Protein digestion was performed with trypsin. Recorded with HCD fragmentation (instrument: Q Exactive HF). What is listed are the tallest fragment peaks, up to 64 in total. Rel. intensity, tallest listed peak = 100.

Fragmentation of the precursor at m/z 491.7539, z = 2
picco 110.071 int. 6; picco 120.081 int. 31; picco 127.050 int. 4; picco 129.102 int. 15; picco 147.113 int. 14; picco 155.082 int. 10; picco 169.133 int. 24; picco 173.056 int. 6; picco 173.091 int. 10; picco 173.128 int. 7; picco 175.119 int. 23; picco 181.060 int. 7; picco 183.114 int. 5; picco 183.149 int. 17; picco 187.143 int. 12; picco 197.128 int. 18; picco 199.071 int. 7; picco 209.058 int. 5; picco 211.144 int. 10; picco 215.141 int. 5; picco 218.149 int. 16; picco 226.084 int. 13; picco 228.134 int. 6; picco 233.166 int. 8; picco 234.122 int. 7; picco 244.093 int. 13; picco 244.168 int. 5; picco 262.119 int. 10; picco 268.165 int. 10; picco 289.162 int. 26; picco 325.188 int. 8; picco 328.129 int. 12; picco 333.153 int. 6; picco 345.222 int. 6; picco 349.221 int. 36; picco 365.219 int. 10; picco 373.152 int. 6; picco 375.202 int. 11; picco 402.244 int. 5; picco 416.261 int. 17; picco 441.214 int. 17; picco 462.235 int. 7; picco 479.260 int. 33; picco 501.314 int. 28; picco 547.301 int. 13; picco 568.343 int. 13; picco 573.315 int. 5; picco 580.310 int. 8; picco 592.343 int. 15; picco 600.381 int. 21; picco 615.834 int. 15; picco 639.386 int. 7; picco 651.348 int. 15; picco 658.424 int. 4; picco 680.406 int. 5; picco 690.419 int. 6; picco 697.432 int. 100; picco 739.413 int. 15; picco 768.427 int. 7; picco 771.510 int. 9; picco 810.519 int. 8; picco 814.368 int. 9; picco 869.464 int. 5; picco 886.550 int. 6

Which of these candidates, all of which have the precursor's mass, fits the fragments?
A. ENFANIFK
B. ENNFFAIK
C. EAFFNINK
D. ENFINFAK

ENFINFAK, candidate D. Tally of matched b and y ions: 4 for A, 3 for B, 1 for C and 7 for D.

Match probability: 0.99
Annotated peaks: 120.081 -> immonium F, 129.102 -> y1-H2O, 147.113 -> y1, 218.149 -> y2, 226.084 -> b2-H2O, 244.093 -> b2, 333.153 -> int(NFA), 365.219 -> y3, 373.152 -> b3-H2O, 375.202 -> int(NFI), 462.235 -> y4-NH3, 479.260 -> y4, 592.343 -> y5, 739.413 -> y6
Likely co-fragmented peptide: ATLPVVNLR, 2+, precursor 491.81. Ions: 173.091 -> b2, 175.119 -> y1, 402.244 -> y3, 501.314 -> y4, 600.381 -> y5, 697.432 -> y6, 810.519 -> y7